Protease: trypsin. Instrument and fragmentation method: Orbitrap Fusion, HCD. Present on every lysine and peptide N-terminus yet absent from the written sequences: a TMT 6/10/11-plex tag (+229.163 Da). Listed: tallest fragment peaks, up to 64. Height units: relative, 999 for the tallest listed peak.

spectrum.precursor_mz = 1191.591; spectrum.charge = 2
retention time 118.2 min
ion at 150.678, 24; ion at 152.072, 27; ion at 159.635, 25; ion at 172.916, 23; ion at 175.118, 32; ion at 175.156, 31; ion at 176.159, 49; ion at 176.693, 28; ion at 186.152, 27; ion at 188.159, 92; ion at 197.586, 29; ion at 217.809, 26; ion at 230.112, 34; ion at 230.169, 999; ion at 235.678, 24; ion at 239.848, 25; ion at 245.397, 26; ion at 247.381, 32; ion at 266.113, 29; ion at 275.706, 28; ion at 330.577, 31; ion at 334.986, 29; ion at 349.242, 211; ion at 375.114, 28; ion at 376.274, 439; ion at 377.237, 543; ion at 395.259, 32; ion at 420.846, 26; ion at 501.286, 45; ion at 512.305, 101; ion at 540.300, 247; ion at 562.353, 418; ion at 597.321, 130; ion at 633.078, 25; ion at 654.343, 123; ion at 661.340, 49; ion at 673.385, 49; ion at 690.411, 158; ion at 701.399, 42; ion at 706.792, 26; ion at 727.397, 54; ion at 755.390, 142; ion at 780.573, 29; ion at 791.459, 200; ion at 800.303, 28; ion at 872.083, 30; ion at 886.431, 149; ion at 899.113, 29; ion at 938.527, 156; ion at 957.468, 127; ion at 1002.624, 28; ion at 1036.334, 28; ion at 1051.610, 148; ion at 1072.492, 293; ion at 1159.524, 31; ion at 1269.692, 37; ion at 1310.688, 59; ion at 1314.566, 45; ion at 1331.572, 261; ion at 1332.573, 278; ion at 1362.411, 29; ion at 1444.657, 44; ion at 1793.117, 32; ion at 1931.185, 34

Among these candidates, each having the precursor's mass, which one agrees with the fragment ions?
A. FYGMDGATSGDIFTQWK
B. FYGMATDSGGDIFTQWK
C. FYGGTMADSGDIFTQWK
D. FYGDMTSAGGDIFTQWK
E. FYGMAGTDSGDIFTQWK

Option C.

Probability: 99%
Fragment assignments:
376.274 → y1
562.353 → y2
690.411 → y3
791.459 → y4
938.527 → y5
1051.610 → y6
1310.688 → y9
377.237 → b1
540.300 → b2
597.321 → b3
654.343 → b4
755.390 → b5
886.431 → b6
957.468 → b7
1072.492 → b8
1159.524 → b9
1331.572 → b11
1444.657 → b12
673.385 → y3-NH3
349.242 → a1
512.305 → a2
727.397 → a5
230.112 → internal-TQ
375.114 → internal-DSGD
230.169 → intact tag
1332.573 → b11 isotope